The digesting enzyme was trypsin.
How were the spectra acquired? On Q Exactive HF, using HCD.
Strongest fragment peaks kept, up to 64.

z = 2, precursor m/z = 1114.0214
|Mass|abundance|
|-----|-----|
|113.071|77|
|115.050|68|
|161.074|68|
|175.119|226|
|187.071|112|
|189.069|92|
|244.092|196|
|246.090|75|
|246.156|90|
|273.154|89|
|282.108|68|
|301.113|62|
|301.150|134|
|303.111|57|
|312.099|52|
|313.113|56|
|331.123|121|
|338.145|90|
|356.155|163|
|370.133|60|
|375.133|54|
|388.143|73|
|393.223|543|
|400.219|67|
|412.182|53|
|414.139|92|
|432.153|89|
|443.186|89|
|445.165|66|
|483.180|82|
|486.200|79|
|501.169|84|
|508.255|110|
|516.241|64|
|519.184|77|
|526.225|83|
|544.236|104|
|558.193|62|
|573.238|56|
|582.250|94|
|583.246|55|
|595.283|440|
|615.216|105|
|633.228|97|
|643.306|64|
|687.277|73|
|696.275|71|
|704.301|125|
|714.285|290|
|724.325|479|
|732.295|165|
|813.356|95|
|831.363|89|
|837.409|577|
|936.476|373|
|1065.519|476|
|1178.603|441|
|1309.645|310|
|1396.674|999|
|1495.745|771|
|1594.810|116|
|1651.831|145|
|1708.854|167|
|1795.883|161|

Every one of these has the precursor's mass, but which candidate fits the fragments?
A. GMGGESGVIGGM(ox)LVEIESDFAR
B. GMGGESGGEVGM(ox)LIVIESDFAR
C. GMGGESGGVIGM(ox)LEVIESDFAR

Best fit: C
b and y ions matched: 17 for A, 18 for B and 22 for C.

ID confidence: very strong
Peak annotations: 115.05 -> internal GG | 161.07 -> a2 | 175.12 -> y1 | 187.07 -> internal GE | 189.07 -> b2 | 244.09 -> internal GGE | 246.09 -> b3 | 246.16 -> y2 | 301.15 -> internal SGGV | 303.11 -> b4 | 331.12 -> internal GGES | 375.13 -> internal MGGE | 393.22 -> y3 | 414.14 -> b5-H2O | 432.15 -> b5 | 508.26 -> y4 | 519.18 -> b6 | 558.19 -> b7-H2O | 595.28 -> y5 | 615.22 -> b8-H2O | 633.23 -> b8 | 704.30 -> a9 | 714.29 -> b9-H2O | 724.33 -> y6 | 732.30 -> b9 | 837.41 -> y7 | 936.48 -> y8 | 1065.52 -> y9 | 1178.60 -> y10 | 1495.75 -> y13 | 1594.81 -> y14 | 1651.83 -> y15 | 1708.85 -> y16 | 1795.88 -> y17